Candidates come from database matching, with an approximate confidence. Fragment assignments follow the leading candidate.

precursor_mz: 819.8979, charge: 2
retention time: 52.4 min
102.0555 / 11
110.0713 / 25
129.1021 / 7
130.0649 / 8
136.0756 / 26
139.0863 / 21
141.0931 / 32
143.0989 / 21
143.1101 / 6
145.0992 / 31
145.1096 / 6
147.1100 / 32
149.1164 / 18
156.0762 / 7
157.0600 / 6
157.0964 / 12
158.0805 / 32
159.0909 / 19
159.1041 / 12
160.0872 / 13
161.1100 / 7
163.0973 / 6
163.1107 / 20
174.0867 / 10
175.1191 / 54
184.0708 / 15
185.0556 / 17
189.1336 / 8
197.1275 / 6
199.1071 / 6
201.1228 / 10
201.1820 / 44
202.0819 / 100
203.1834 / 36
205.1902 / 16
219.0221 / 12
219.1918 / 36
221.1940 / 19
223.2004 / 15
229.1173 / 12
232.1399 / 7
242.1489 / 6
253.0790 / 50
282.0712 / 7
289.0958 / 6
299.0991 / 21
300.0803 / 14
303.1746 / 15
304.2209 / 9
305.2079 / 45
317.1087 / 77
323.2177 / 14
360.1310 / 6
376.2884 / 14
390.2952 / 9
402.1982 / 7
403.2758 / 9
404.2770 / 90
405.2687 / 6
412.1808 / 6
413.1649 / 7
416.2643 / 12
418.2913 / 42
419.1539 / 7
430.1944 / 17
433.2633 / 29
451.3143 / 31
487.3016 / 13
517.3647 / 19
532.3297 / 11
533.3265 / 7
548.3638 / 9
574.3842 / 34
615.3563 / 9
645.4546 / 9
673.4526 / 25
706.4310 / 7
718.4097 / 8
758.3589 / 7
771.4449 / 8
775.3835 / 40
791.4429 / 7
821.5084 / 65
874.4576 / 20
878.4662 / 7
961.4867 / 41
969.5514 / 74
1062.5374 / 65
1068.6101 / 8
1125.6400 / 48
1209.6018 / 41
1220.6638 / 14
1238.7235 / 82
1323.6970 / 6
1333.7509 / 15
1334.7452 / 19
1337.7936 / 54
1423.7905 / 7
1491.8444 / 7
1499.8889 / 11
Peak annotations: 175.1191 = y1 +R, 303.1746 = y2 +Q, 416.2643 = y3 +L, 487.3016 = y4 +A, 615.3563 = y5 +Q, 775.3835 = y6 +C(cam), 874.4576 = y7 +V, 961.4867 = y8 +S, 1062.5374 = y9 +T, 1209.6018 = y10 +F, 202.0819 = b2 +NS, 317.1087 = b3 +D, 430.1944 = b4 +L, 758.3589 = y6-NH3, 184.0708 = b2-H2O, 185.0556 = b2-NH3, 299.0991 = b3-H2O, 300.0803 = b3-NH3, 412.1808 = b4-H2O, 413.1649 = b4-NH3, 174.0867 = a2, 402.1982 = a4, 360.1310 = internal C(cam)QA
Candidate peptides:
#1 NSDLFTSVC(cam)QALQR, probability 0.99
Precursor error: -1.2 ppm
From protein: Pyrroline-5-carboxylate synthetase (C7M84_005978, A0A3R7SUC6)
Protein positions: 683-696
Residues whose order the peaks leave open: N1-S2

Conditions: Sample organism: Penaeus vannamei. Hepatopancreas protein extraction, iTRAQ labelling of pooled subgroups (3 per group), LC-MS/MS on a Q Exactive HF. Experimental condition: material: hepatopancreas; treatment: white spot syndrome virus infection; time: 12 h post infection. The peptides come from proteins digested with trypsin. The data come from Q Exactive HF.